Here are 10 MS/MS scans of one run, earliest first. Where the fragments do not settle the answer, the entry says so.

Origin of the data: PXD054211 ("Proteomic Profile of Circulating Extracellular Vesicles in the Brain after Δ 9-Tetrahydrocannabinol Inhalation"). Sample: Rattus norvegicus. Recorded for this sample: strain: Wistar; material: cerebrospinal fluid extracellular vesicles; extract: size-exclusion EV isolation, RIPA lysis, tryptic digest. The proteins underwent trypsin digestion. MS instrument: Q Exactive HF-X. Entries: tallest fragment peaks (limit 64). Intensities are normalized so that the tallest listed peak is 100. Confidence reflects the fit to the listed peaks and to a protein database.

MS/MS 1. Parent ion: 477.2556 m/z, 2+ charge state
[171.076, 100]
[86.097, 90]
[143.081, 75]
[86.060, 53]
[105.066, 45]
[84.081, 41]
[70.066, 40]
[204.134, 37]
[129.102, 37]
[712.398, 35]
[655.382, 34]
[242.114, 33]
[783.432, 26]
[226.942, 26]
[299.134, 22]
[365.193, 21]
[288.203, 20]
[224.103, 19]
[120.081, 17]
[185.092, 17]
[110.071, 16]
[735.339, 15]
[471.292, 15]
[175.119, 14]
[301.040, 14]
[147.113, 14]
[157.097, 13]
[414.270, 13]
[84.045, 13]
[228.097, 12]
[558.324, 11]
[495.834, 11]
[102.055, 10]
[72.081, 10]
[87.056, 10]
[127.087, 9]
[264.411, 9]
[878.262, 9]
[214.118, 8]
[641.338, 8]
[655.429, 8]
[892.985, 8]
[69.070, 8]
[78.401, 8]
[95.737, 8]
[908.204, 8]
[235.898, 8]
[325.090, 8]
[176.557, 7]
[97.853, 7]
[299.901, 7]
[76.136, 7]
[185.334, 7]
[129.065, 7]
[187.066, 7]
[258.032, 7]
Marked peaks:
mz,ion
70.066,immonium P
84.081,immonium K-NH3
86.097,immonium L/I
129.065,int AG
129.102,y1-H2O
143.081,a2
147.113,y1
157.097,int P(ox)A-CO
171.076,b2
185.092,int P(ox)A
204.134,y2
214.118,a3
224.103,b3-H2O
242.114,b3
299.134,b4
414.270,y4
471.292,y5
558.324,y6
655.382,y7
712.398,y8
783.432,y9
Candidate peptides:
#1 GP(ox)AGPSGPIGK: 75%

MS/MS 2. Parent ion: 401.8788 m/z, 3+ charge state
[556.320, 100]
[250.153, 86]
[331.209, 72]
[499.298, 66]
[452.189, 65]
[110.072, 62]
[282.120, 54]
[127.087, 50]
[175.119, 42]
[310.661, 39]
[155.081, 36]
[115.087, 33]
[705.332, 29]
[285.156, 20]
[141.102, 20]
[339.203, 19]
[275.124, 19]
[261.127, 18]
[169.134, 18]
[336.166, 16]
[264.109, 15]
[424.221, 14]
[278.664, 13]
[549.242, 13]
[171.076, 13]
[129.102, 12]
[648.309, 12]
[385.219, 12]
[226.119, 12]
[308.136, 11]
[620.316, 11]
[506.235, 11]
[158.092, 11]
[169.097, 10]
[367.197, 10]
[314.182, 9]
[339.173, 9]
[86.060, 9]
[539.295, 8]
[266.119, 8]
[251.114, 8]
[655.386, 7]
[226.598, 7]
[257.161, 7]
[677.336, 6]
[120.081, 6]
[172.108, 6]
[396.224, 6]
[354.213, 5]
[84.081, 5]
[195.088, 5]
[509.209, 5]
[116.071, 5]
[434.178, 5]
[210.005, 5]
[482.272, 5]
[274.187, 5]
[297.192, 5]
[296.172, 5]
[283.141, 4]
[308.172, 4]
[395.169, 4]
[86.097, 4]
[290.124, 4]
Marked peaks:
mz,ion
110.072,immonium H
127.087,int GP-CO
141.102,int PA-CO
155.081,int GP
158.092,y1-NH3
169.097,int PA
171.076,int P(ox)G
175.119,y1
195.088,int GH
226.119,int GPA
226.598,b5++
250.153,y5++
251.114,int HP(ox)
257.161,y2-NH3
264.109,b3-H2O
266.119,b6-H2O++
274.187,y2
275.124,b6++
278.664,y6++
282.120,b3
283.141,int GPAG
308.136,int GHP(ox)
314.182,y3-NH3
331.209,y3
367.197,int P(ox)GPV
385.219,y4-NH3
395.169,b4
424.221,int P(ox)GPVG
434.178,b5-H2O
452.189,b5
482.272,y5-NH3
499.298,y5
539.295,y6-NH3
549.242,b6
556.320,y6
620.316,a7
648.309,b7
655.386,y7
677.336,a8
705.332,b8
Candidate peptides:
#1 SGHP(ox)GPVGPAGVR: 90%

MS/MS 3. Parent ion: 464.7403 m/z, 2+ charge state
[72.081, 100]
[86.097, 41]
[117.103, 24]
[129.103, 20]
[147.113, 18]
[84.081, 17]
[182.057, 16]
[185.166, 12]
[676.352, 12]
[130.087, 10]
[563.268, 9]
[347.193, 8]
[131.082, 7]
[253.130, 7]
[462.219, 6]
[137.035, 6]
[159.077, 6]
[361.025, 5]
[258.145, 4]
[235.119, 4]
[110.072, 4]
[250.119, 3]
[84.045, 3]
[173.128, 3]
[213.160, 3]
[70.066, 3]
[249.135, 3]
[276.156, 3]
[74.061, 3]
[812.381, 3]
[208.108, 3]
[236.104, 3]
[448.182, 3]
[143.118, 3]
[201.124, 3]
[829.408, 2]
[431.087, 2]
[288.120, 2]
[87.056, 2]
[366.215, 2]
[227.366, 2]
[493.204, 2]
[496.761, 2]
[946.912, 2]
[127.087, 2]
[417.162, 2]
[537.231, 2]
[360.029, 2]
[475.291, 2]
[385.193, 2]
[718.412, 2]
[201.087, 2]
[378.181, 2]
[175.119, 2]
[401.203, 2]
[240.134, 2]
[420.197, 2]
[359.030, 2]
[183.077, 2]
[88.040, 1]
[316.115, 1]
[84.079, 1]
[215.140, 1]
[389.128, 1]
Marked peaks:
mz,ion
72.081,immonium V
74.061,immonium T
84.045,immonium E-H2O
84.081,immonium K-NH3
86.097,immonium L/I
88.040,immonium D
110.072,immonium H
129.103,y1-H2O
130.087,y1-NH3
147.113,y1
183.077,int AE-H2O
201.087,int AE
215.140,int LT
235.119,b2-H2O
253.130,b2
258.145,y2-H2O
276.156,y2
288.120,int TDA
316.115,int DAE
347.193,y3
366.215,b3
401.203,int LTDA
417.162,int TDAE
462.219,y4
563.268,y5
676.352,y6
812.381,y7-NH3
829.408,y7
Candidate peptides:
#1 VH(ox)LTDAEK: 90%

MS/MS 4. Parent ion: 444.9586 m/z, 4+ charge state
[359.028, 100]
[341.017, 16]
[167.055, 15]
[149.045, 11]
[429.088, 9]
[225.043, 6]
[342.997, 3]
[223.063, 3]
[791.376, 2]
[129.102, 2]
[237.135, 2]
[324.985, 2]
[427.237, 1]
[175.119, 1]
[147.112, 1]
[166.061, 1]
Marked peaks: none
Candidate peptides: unassigned

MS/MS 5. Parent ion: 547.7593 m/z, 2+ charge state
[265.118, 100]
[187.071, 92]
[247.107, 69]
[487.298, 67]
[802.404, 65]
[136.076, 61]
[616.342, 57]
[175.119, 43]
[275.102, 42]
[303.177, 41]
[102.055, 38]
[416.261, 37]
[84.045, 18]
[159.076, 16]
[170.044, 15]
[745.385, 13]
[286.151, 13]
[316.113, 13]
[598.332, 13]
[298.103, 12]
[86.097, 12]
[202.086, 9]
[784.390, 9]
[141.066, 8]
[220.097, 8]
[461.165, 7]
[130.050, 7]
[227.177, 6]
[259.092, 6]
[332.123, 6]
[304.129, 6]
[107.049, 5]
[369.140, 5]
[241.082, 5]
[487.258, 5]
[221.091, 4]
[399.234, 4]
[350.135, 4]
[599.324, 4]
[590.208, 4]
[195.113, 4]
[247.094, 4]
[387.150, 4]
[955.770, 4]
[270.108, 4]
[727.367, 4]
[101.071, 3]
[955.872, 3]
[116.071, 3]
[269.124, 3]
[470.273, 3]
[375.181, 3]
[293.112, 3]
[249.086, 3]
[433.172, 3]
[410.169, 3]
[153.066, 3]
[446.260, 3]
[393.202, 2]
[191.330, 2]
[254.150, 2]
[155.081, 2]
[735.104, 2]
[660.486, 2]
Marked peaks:
mz,ion
84.045,immonium E-H2O
86.097,immonium L/I
101.071,immonium Q
102.055,a1
136.076,immonium Y
159.076,int GE-CO
175.119,y1
187.071,int GE
221.091,int YG
241.082,int EE-H2O
259.092,int EE
265.118,a2
275.102,b2-H2O
286.151,y2-NH3
293.112,b2
298.103,int GEE-H2O
303.177,y2
316.113,int GEE
332.123,b3-H2O
350.135,b3
387.150,int GEEA
399.234,y3-NH3
416.261,y3
461.165,b4-H2O
470.273,y4-NH3
487.298,y4
590.208,b5-H2O
598.332,y5-H2O
616.342,y5
727.367,y6-H2O
745.385,y6
784.390,y7-H2O
802.404,y7
Candidate peptides:
#1 EYGEEALQR: 99%

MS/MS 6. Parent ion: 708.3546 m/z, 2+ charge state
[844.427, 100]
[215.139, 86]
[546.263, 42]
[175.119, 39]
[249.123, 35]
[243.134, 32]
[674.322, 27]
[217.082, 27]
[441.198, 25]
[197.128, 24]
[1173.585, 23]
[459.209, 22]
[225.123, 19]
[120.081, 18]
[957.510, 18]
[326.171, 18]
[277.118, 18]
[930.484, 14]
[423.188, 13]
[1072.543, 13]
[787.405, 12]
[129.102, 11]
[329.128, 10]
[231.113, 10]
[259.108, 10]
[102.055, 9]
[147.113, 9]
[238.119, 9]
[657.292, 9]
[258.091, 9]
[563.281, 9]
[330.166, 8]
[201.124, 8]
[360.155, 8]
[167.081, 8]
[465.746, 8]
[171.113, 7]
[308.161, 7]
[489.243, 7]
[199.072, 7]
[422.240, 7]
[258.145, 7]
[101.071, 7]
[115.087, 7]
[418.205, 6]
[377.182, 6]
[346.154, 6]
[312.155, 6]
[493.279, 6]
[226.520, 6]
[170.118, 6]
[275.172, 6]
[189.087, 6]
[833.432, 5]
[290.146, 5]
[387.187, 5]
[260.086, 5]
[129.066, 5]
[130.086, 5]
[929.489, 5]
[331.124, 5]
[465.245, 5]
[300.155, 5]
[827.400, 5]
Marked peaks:
mz,ion
101.071,immonium Q
102.055,a1
129.066,int GA
171.113,int IG
175.119,y1
189.087,int TD-CO
199.072,int TD-H2O
215.139,a2
217.082,int TD
225.123,b2-H2O
243.134,b2
290.146,y2
312.155,int ITD-H2O
326.171,b3-H2O
330.166,int ITD
387.187,int TDIG
418.205,y3
441.198,b4-H2O
459.209,b4
489.243,y4
546.263,y5
657.292,y6-NH3
674.322,y6
787.405,y7
827.400,y8-NH3
844.427,y8
957.510,y9
1072.543,y10
1173.585,y11
Candidate peptides:
#1 EITDIGLQGAQDR: 90%

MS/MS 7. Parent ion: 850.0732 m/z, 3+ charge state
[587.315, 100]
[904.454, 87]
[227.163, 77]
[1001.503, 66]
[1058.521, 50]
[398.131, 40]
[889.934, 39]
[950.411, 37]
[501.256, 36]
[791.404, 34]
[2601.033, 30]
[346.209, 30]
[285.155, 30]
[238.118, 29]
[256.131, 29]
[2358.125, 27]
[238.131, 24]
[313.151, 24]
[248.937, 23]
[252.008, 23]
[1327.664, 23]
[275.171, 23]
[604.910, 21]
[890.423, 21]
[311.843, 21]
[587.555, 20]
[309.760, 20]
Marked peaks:
mz,ion
238.118,int GPT-H2O
256.131,int GPT
275.171,y3
285.155,int GAVG
313.151,int GPTG
346.209,y4
398.131,b5-NH3
501.256,y11++
587.315,y7
791.404,y9
889.934,y20++
904.454,y10
1001.503,y11
1058.521,y12
Candidate peptides:
#1 GNDGAVGAAGPP(ox)GPTGPTGPP(ox)GFP(ox)GAAGAK: 35%

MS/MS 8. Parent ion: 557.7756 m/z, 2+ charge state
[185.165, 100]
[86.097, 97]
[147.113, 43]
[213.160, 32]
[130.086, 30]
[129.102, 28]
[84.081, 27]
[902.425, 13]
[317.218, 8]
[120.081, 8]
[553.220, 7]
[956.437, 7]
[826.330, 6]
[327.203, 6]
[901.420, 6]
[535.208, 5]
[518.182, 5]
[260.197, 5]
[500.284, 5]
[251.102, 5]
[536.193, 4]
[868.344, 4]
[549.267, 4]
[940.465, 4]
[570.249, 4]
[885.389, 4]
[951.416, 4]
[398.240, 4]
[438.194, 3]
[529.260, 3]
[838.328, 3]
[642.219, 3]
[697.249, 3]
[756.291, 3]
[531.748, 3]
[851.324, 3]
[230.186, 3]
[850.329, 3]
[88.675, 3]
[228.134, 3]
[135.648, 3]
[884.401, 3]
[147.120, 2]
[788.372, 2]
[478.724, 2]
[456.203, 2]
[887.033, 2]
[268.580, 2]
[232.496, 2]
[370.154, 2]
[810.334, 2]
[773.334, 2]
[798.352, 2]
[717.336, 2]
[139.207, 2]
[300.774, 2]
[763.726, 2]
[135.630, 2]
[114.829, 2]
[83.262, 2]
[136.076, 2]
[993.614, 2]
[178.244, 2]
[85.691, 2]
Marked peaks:
mz,ion
84.081,immonium K-NH3
86.097,immonium L/I
120.081,immonium F
129.102,y1-H2O
130.086,y1-NH3
147.113,y1
185.165,a2
213.160,b2
228.134,int IN
260.197,y2
317.218,y3
327.203,b3
398.240,b4
438.194,y4-H2O
456.203,y4
549.267,prec-NH3++
553.220,y5-NH3
570.249,y5
838.328,b8-NH3
951.416,b9-NH3
Candidate peptides:
#1 VINAFNDGLK plus an aluminium ion in place of three protons (+23.958 Da), site not determined: 90%

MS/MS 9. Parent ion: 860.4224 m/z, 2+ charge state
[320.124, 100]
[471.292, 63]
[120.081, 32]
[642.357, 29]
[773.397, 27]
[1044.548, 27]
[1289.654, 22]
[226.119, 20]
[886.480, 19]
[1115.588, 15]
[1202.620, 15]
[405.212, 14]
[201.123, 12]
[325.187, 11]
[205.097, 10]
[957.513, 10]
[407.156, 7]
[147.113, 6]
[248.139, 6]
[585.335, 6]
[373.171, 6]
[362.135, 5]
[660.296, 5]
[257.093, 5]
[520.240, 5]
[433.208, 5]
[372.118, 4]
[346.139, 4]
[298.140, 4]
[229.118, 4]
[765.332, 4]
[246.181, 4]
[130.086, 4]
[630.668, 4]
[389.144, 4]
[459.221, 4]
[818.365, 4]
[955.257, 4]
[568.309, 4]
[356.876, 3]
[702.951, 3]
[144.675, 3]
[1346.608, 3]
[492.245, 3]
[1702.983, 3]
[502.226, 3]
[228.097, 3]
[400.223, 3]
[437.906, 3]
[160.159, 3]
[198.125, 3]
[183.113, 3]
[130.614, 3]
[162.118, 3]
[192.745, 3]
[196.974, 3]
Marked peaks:
mz,ion
120.081,immonium F
130.086,y1-NH3
147.113,y1
183.113,int LS-H2O
198.125,int PQ-CO
201.123,int LS
205.097,b2
226.119,int PQ
228.097,int SAS(-h2o)
229.118,int DL
246.181,y2
320.124,b3
325.187,int PQV
373.171,int GDLS
405.212,a4
433.208,b4
471.292,y4
492.245,a5
502.226,b5-H2O
520.240,b5
568.309,y5-NH3
585.335,y5
642.357,y6
660.296,b7-H2O
818.365,b9
1346.608,b14
Candidate peptides:
#1 FGDLSSAS(-h2o)AIM(ox)GNPQVK: 50%
#2 FGDLSS(-h2o)ASAIM(ox)GNPQVK: 35%

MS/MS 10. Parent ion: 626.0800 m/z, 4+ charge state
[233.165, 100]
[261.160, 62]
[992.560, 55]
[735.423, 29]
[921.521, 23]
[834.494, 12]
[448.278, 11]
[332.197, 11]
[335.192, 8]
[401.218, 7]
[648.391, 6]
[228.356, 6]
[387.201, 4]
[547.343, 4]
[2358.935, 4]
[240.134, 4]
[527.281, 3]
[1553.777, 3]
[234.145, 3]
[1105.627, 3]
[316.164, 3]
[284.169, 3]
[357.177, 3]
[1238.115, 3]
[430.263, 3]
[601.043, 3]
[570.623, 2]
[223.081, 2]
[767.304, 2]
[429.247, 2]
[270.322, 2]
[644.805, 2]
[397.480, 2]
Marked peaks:
mz,ion
234.145,y2
335.192,y3
430.263,y4-H2O
448.278,y4
547.343,y5
648.391,y6
735.423,y7
834.494,y8
921.521,y9
992.560,y10
Candidate peptides:
#1 FTPAM(ox)HASLDKFFASVSTVLTSK: 50%
#2 FTP(ox)AMHASLDKFFASVSTVLTSK: 30%